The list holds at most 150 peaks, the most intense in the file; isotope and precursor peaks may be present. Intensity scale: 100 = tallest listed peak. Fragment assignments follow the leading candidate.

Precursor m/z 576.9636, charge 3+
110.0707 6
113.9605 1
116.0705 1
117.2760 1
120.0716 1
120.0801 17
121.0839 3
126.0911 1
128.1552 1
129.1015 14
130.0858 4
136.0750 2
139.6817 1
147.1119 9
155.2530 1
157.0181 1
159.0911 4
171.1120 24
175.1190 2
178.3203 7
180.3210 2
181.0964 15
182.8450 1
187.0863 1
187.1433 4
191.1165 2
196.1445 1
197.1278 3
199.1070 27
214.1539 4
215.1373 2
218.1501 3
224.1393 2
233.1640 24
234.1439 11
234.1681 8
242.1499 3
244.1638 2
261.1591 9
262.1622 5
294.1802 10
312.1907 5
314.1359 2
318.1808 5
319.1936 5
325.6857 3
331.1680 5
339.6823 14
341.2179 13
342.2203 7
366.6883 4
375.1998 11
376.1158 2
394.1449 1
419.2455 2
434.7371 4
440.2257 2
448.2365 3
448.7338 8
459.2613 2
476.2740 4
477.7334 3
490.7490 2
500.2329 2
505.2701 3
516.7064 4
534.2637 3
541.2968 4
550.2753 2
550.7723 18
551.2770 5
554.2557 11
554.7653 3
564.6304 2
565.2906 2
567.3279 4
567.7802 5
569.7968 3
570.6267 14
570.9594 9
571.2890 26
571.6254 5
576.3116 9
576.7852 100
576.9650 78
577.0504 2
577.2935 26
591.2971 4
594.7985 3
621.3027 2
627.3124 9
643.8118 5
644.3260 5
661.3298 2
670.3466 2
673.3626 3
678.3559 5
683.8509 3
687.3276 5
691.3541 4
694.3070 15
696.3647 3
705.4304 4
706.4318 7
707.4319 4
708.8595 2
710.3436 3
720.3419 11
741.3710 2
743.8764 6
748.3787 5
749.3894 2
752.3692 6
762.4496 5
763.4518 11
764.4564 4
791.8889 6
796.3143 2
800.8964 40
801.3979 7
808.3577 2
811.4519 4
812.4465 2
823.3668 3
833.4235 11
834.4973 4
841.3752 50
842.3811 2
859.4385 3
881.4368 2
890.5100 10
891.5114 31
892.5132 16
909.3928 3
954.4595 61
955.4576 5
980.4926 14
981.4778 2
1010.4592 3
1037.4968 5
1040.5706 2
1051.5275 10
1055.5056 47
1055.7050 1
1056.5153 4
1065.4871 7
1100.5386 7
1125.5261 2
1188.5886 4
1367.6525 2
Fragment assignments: 147.11 is y1, 234.14 is y2, 476.27 is y4, 591.30 is y5, 720.34 is y6, 833.42 is y7, 980.49 is y8, 490.75 is y8++, 1051.53 is y9, 1188.59 is y10, 594.80 is y10++, 644.33 is y11++, 708.86 is y12++, 752.37 is y13++, 800.90 is y14++, 534.26 is y14+++, 541.30 is b5, 678.36 is b6, 339.68 is b6++, 375.20 is b7++, 448.73 is b8++, 505.27 is b9++, 569.80 is b10++, 627.31 is b11++, 683.85 is b12++, 748.38 is b13++, 791.89 is b14++, 129.10 is y1-H2O, 130.09 is y1-NH3, 661.33 is b6-NH3, 331.17 is b6-NH3++, 366.69 is b7-NH3++, 440.23 is b8-NH3++, 571.29 is precursor-NH3+++, 576.97 is precursor+++, 314.14 is PSE internal, 110.07 is immonium H, 120.08 is immonium F, 121.08 is immonium F isotope, 571.63 is precursor-NH3+++ isotope, 801.40 is y14++ isotope
Putative peptide: KPSEVHAFLEDLESK
Confidence: 99%
PTMs: none; Formula: C77H121N19O26; Neutral mass: 1727.869 Da; Residues the ladder does not order: none

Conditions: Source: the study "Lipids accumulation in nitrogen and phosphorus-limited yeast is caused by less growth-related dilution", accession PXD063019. Organisms in this study: Yarrowia lipolytica and Rhodotorula toruloides. Sample details: strain: IFO0880; material: cells; method: label-free data-dependent acquisition, Orbitrap Fusion Lumos. The protein sample was treated with trypsin for digestion. Tandem mass spectra were obtained by HCD.